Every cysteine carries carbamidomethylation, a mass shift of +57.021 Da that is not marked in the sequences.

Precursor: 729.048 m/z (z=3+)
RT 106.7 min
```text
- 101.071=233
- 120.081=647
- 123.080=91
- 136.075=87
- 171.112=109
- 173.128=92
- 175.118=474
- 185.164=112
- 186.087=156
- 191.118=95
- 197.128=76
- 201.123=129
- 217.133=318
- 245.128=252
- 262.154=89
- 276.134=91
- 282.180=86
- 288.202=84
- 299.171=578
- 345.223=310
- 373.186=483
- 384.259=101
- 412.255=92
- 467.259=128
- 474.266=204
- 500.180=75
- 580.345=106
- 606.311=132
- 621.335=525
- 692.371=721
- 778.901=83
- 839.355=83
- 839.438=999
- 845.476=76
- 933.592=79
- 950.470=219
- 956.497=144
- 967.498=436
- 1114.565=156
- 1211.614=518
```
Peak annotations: 175.118 is y1 +R, 288.202 is y2 +I, 345.223 is y3 +G, 474.266 is y4 +E, 621.335 is y5 +F, 692.371 is y6 +A, 839.438 is y7 +F, 967.498 is y8 +Q, 1114.565 is y9 +F, 1211.614 is y10 +P, 606.311 is y10^2, 171.112 is b2 +IG, 299.171 is b3 +Q, 412.255 is b4 +I, 950.470 is y8-17, 580.345 is b6-18, 956.497 is b10-18, 384.259 is a4, 173.128 is int(IS-28), 186.087 is int(GQ), 201.123 is int(IS), 217.133 is int(PF-28), 245.128 is int(PF), 276.134 is int(FQ), 373.186 is int(PFQ), 101.071 is imm(Q), 120.081 is imm(F)
Top hit: IGQISVTSSTPFQFAFEGIR (99%)
Theoretical neutral mass: 2184.1215 Da; Order not shown by the fragments: I1-G2, S5-T10

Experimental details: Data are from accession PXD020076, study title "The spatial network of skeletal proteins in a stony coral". Sample species: Stylophora pistillata. The study maps spatial protein–protein interactions among the organic matrix proteins embedded in the skeleton of the stony coral Stylophora pistillata. Cleaned, powdered skeleton was chemically cross-linked with BS3, then decalcified in EDTA, giving EDTA-soluble and EDTA-insoluble protein fractions. Cross-linked peptides were identified by tandem mass spectrometry to build interaction networks. The sample: material: skeleton (cleaned skeletal powder); treatment: BS3 cross-linking; extract: EDTA-insoluble skeletal organic matrix. The proteins underwent trypsin digestion. Acquired on Q Exactive HF.